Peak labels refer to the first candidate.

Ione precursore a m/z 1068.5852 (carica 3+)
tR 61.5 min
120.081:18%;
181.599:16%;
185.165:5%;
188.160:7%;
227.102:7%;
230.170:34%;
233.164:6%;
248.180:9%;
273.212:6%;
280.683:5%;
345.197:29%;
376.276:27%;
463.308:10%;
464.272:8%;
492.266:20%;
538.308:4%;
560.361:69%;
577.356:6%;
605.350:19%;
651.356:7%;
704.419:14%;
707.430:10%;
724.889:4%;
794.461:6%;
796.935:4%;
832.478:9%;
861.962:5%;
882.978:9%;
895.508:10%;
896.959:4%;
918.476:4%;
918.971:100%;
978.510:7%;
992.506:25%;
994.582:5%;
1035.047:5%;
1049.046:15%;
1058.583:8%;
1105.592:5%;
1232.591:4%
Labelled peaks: 120.08 -> imm(F), 227.10 -> internal PE, 230.17 -> cleaved tag, 280.68 -> y3++, 345.20 -> b1, 376.28 -> y1, 463.31 -> y2, 464.27 -> a2, 492.27 -> b2, 538.31 -> b7++, 560.36 -> y3, 577.36 -> a3, 605.35 -> b3, 651.36 -> b9++, 704.42 -> b4, 707.43 -> y4, 724.89 -> b10++, 794.46 -> y5, 832.48 -> b5, 895.51 -> y6, 918.97 -> b14++, 992.51 -> b15++, 994.58 -> y7, 1049.05 -> b16++, 1058.58 -> b7-NH3, 1105.59 -> b17++
Sequence: [TMT6plex]-DFIVQSRPEFATTDFILVTSFPSK[TMT6plex]
Match confidence: 99%
Alternatives: n/a
Precursor error: +0.6 ppm
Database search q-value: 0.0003
Taxon: Rattus norvegicus

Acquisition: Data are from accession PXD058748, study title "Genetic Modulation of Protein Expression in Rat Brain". The sample was prepared from Rattus norvegicus. Sample conditions: material: whole brain. Digestion protease: trypsin. The instrument in this experiment was Orbitrap Fusion; ions were fragmented by HCD.